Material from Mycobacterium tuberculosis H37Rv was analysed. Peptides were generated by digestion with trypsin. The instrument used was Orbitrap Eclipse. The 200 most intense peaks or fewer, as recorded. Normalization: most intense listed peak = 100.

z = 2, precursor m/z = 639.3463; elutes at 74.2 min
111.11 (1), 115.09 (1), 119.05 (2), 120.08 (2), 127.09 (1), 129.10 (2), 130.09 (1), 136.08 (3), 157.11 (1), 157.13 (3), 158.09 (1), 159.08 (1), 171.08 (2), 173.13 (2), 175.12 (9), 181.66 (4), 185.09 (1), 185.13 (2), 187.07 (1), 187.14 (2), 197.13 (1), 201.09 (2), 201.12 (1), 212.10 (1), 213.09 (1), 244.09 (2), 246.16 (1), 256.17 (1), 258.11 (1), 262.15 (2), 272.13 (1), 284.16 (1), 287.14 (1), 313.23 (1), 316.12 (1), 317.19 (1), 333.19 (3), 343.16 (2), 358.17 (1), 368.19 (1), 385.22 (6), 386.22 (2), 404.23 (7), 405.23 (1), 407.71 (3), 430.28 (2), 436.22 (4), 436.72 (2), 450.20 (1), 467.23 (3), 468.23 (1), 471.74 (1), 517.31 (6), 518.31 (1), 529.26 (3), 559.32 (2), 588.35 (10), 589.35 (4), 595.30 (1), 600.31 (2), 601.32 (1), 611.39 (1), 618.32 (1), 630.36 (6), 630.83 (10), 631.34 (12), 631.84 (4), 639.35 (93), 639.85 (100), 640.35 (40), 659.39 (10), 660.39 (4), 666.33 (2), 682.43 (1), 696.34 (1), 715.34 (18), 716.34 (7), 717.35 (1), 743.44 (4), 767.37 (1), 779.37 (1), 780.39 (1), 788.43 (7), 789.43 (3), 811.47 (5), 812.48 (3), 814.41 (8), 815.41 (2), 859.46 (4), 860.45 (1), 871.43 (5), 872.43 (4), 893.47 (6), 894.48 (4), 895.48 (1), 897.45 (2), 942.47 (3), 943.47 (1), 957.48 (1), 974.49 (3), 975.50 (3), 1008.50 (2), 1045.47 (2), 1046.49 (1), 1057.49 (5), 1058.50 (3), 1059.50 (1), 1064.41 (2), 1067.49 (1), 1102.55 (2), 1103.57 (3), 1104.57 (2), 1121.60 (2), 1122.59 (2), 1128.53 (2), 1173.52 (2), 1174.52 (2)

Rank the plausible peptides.
RIDILAEYER (99%)

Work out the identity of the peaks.
y(1) +R at 175.12, y(3) +YE at 467.23, y(6) +LAE at 780.39, y(7) +I at 893.47, y(8) +D at 1008.50, y(9) +I at 1121.60, b(3) +RID at 385.22, b(5) +IL at 611.39, b(6) +A at 682.43, b(7) +E at 811.47, b(9) +YE at 1103.57, y(1)-H2O at 157.11, y(1)-NH3 at 158.09, y(2)-NH3 at 287.14, y(3)-NH3 at 450.20, b(3)-NH3 at 368.19, precursor-NH3 2+ at 630.83, precursor 2+ at 639.35, imm(Y) at 136.08, b(3) M+1 at 386.22, y(3) M+1 at 468.23, precursor-NH3 2+ M+1 at 631.34, precursor-NH3 2+ M+2 at 631.84, precursor 2+ M+1 at 639.85, precursor 2+ M+2 at 640.35, b(7) M+1 at 812.48, y(7) M+1 at 894.48, y(7) M+2 at 895.48, b(9) M+1 at 1104.57
Probably co-isolated: RTEAAADVGADAEAAIAASR, 3+, precursor 639.32. Ions: y(2) at 262.15, y(3) at 333.19, y(4) at 404.23, y(5) at 517.31, y(6) at 588.35, b(6) at 600.31, y(7) at 659.39, b(7) at 715.34, y(8) at 788.43, b(8) at 814.41, y(9) at 859.46, b(9) at 871.43, b(10) at 942.47, y(10) at 974.49, b(11) at 1057.49, y(12) at 1102.55, b(12) at 1128.53